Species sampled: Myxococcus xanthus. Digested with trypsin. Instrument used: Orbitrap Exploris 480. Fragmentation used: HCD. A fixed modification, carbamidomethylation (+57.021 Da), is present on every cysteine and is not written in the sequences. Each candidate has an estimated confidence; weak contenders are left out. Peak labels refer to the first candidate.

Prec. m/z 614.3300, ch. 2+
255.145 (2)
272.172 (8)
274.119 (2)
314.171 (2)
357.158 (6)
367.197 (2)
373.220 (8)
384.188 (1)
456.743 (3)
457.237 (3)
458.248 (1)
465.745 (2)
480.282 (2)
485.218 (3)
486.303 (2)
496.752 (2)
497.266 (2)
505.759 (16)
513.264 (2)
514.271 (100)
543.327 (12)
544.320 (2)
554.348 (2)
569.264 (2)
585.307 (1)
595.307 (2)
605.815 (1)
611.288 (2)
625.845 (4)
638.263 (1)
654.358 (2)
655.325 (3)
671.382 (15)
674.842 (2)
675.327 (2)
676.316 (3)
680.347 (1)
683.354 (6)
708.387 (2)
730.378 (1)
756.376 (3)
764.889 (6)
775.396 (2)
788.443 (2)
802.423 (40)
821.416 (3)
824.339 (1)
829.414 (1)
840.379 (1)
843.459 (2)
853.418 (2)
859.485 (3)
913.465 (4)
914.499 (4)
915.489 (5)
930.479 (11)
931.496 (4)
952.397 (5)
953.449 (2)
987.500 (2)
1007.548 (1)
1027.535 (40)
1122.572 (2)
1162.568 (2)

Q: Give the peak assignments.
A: 272.172 is y2 +PR, 373.220 is y3 +T, 486.303 is y4 +I, 543.327 is y5 +G, 671.382 is y6 +Q, 802.423 is y7 +M, 930.479 is y8 +Q, 465.745 is y8^2, 1027.535 is y9 +P, 514.271 is y9^2, 255.145 is y2-NH3, 654.358 is y6-NH3, 456.743 is y8-H2O^2, 457.237 is y8-NH3^2, 505.759 is y9-NH3^2, 605.815 is p-NH3^2, 357.158 is internal PQM, 485.218 is internal PQMQ, 655.325 is internal PQMQGI

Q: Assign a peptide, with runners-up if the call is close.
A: TVPQMQGITPR, 99%

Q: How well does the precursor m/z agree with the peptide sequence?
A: Since the calculated m/z is 614.3293, the error works out to +1.1 ppm.

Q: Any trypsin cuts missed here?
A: No.